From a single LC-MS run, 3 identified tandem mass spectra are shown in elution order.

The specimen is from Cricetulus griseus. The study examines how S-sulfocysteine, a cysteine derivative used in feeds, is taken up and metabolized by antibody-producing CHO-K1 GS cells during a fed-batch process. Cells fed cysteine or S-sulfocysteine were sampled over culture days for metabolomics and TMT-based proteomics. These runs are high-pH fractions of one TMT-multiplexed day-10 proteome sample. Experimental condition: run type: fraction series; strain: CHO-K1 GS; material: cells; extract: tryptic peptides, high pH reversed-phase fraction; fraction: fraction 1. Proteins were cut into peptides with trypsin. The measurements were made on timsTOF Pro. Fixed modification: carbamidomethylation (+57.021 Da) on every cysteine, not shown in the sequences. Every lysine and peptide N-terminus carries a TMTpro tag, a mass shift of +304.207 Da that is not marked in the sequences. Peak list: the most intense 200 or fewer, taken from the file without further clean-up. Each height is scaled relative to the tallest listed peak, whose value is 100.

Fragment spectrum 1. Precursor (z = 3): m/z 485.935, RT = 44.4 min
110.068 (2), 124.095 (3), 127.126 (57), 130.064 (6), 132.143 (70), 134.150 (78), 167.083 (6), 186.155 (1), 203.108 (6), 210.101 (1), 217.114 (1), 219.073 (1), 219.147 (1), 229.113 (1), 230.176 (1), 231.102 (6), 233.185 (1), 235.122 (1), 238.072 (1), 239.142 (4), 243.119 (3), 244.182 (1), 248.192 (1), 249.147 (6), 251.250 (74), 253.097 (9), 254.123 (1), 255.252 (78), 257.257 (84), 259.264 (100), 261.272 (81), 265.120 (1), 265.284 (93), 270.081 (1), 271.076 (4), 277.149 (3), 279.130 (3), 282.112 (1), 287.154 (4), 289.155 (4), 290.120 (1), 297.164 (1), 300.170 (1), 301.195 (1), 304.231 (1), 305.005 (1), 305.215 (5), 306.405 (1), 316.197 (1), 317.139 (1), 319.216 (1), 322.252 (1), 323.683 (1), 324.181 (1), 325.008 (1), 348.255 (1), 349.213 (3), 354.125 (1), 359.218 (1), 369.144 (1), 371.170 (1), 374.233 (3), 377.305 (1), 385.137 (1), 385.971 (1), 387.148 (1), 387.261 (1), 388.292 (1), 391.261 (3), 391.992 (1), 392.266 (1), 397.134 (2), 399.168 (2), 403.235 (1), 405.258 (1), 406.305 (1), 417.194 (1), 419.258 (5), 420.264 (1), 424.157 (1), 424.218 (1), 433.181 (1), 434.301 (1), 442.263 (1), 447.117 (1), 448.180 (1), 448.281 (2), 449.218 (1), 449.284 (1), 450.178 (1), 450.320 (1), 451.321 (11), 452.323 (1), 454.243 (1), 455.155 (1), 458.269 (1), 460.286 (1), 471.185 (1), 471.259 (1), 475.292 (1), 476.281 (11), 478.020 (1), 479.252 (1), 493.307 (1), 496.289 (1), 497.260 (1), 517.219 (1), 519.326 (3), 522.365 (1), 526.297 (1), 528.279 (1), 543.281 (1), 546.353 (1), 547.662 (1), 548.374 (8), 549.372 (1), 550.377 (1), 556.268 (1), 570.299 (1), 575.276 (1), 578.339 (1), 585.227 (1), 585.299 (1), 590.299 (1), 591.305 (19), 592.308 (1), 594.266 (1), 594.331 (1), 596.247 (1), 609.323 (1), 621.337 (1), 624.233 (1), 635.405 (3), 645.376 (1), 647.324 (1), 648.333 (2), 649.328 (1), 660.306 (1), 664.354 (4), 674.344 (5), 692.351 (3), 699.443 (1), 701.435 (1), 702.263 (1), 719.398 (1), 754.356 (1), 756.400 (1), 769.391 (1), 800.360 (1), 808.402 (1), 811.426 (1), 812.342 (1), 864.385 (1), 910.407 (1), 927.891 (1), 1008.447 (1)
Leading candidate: NGDTESPK - 0.90
Bonds covered: 7 of 7
Precursor neutral mass: 1454.783 Da
Peak labels:
127.126: reporter ion
132.143: reporter ion
134.150: reporter ion
305.215: whole tag
391.261: a1
392.266: a1 13C
419.258: b1
420.264: b1 13C
448.281: a2
449.284: a2 13C
451.321: y1
452.323: y1 13C
458.269: b2-H2O
476.281: b2
548.374: y2
549.372: y2 13C
591.305: b3
592.308: b3 13C
635.405: y3
674.344: b4-H2O
692.351: b4

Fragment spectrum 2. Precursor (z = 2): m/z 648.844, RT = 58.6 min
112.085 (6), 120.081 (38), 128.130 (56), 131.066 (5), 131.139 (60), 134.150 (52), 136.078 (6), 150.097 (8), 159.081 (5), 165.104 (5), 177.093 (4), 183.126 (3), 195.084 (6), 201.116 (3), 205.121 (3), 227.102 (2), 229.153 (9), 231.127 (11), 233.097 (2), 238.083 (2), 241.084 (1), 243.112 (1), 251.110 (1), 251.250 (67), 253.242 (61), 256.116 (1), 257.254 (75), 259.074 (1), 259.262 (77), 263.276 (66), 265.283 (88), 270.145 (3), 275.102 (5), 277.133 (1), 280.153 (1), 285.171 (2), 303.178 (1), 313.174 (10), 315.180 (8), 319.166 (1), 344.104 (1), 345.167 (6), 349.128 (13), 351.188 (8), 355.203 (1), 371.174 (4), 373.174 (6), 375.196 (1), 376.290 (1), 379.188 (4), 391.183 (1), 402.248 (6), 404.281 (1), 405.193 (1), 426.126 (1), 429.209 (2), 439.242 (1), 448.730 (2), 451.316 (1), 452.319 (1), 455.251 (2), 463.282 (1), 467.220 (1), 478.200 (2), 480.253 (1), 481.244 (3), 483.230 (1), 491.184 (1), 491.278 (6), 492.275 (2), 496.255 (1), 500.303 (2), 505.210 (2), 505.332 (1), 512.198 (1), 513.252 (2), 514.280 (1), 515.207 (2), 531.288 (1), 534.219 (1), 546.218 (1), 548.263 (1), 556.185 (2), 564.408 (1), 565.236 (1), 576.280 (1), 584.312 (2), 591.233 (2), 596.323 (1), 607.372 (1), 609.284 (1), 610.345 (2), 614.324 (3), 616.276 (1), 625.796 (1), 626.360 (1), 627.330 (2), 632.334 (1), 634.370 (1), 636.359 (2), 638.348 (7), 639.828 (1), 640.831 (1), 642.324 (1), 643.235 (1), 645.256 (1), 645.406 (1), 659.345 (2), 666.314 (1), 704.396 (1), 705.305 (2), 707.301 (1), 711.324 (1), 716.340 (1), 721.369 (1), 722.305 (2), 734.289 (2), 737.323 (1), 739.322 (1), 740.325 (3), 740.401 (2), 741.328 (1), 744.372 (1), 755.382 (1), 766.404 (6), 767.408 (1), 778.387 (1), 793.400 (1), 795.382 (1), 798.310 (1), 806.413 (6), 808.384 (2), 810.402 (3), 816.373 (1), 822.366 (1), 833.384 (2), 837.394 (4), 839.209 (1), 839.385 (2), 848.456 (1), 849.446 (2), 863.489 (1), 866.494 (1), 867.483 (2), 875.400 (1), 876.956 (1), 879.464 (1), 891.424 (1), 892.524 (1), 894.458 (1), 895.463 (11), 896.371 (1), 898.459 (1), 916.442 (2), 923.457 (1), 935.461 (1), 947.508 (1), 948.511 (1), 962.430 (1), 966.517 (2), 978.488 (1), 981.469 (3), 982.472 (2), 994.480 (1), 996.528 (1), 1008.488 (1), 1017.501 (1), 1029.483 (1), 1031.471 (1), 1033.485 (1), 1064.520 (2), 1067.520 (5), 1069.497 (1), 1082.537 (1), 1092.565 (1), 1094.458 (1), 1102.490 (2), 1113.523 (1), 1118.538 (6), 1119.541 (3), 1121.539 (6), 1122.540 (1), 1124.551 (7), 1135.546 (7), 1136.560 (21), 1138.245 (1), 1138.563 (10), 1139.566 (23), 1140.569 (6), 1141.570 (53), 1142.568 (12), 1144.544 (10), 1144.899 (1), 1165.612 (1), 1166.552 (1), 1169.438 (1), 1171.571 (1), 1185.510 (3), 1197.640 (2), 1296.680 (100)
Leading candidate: GEFQEVQR - 0.90
Bonds covered: 6 of 7
Precursor neutral mass: 1295.673 Da
Peak labels:
120.081: immonium F
128.130: reporter ion
131.139: reporter ion
134.150: reporter ion
303.178: y2
402.248: y3
463.282: a2
491.278: b2
531.288: y4
610.345: a3
638.348: b3
642.324: y5-NH3
659.345: y5
766.404: b4
767.408: b4 13C
806.413: y6
935.461: y7
1296.680: parent

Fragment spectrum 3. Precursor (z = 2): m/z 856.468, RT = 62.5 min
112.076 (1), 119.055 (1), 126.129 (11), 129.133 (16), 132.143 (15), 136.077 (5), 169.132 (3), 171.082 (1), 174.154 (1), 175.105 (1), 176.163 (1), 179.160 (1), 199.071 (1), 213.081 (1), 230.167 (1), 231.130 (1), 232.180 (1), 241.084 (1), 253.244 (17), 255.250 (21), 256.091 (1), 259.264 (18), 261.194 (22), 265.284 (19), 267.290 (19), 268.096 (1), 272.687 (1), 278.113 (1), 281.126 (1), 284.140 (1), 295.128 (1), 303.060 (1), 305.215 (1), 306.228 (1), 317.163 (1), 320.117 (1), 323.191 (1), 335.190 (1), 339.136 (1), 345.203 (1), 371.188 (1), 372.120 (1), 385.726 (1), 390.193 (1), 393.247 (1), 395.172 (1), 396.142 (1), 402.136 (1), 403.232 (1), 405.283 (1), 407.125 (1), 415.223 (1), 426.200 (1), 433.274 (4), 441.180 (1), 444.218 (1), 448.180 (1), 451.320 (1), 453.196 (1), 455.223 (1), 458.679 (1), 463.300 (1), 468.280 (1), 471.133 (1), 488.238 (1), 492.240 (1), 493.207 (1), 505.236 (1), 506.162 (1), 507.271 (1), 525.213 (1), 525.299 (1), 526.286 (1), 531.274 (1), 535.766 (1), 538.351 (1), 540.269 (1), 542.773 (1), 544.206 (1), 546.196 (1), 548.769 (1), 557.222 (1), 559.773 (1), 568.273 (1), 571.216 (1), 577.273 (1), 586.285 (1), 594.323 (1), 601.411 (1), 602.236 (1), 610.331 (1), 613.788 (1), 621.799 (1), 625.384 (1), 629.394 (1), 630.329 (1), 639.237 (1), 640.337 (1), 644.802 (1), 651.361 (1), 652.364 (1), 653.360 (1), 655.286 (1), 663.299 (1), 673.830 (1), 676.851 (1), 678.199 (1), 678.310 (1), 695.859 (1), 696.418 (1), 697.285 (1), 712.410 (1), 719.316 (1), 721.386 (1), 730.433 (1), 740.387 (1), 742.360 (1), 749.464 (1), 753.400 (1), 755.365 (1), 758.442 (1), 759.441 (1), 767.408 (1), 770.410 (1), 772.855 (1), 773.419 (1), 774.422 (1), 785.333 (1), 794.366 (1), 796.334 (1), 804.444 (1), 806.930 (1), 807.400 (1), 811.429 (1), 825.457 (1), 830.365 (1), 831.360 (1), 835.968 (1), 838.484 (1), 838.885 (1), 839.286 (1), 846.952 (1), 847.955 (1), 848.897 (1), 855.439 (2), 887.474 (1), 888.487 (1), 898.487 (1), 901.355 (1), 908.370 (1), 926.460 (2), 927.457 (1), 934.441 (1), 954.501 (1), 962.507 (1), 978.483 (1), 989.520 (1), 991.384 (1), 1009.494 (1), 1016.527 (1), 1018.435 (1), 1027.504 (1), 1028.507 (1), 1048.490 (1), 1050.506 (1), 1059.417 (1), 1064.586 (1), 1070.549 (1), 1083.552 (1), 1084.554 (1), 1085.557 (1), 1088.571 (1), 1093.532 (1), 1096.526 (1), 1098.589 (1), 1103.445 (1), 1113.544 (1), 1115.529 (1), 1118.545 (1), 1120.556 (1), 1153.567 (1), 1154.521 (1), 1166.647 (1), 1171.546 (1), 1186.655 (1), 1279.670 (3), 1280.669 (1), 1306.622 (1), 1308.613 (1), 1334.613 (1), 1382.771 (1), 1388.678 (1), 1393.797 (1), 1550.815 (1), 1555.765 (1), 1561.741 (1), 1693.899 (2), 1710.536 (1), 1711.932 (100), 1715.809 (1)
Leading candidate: QPVEEEASSK - 0.90
Bonds covered: 8 of 9
Precursor neutral mass: 1710.921 Da
Peak labels:
126.129: reporter ion
129.133: reporter ion
132.143: reporter ion
305.215: whole tag
405.283: a1
433.274: b1
451.320: y1
538.351: y2
601.411: a3
625.384: y3
629.394: b3
640.337: y9^2
696.418: y4
758.442: b4
825.457: y5
887.474: b5
954.501: y6
1016.527: b6
1070.549: b7-NH3
1083.552: y7
1084.554: y7 13C
1085.557: y7 13C2
1279.670: y9
1280.669: y9 13C
1711.932: parent